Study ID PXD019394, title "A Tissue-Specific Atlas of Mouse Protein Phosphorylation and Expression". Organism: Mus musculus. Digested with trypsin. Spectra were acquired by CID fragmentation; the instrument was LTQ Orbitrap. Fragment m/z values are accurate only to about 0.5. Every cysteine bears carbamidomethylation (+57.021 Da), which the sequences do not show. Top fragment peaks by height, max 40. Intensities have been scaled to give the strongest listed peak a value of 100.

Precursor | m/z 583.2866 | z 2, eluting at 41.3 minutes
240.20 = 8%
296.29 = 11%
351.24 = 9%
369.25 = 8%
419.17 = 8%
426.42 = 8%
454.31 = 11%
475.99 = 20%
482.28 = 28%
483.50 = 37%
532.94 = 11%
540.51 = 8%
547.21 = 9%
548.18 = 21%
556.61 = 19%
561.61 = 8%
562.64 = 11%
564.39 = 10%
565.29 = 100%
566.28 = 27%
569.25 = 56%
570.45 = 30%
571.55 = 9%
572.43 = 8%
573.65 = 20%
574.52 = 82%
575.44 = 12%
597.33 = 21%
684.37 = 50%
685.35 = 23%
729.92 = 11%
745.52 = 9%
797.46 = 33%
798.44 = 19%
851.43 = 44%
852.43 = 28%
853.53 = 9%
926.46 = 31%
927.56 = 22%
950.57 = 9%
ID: (pyro)-QKELDSFTSK
Certainty: good
Modified residues: cyclisation to pyroglutamate on the N-terminus
Molecular formula: C51H80N12O19
Precursor mass error: -6.5 ppm
Share of listed intensity explained: 45%
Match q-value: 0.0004
Organism: Mus musculus
Observed mass: 1164.559 Da
What each peak is: p-H2O^2+ (574.52), y5 (569.25), y6 (684.37), y7 (797.46), y8 (926.46), y4 or b4 (482.28), y6 isotope (685.35), y8 isotope (927.56), b5 (597.33), y7 isotope (798.44), a4 (454.31), b3-H2O (351.24), b2 (240.20), b3 (369.25)